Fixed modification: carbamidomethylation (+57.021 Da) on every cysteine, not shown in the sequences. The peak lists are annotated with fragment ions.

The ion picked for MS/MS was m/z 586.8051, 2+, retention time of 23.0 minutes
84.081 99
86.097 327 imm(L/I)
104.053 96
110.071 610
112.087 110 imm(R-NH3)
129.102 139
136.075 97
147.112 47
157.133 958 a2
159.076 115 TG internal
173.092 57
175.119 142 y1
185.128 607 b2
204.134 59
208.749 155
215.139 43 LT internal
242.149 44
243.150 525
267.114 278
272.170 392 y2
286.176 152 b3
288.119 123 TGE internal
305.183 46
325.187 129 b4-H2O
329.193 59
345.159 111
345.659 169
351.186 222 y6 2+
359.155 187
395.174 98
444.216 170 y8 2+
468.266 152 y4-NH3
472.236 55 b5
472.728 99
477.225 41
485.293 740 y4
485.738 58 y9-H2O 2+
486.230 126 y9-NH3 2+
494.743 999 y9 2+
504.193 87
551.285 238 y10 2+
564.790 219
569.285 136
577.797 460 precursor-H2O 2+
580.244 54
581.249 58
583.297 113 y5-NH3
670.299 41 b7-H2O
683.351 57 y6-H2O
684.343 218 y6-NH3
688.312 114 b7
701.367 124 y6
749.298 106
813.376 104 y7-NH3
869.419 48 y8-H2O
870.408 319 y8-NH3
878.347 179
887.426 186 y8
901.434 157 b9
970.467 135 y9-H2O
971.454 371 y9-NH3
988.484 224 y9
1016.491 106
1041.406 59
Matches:
1. ALTGETDGRPR (confident)
Chemical formula: C47H81N17O18; Monoisotopic mass: 1171.5945 Da; Intensity explained: 68%; Precursor neutral mass: 1171.596 Da

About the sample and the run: Derived from Amycolatopsis mediterranei S699. The sample: material: cells. Digestion: trypsin. MS/MS acquired on Q Exactive.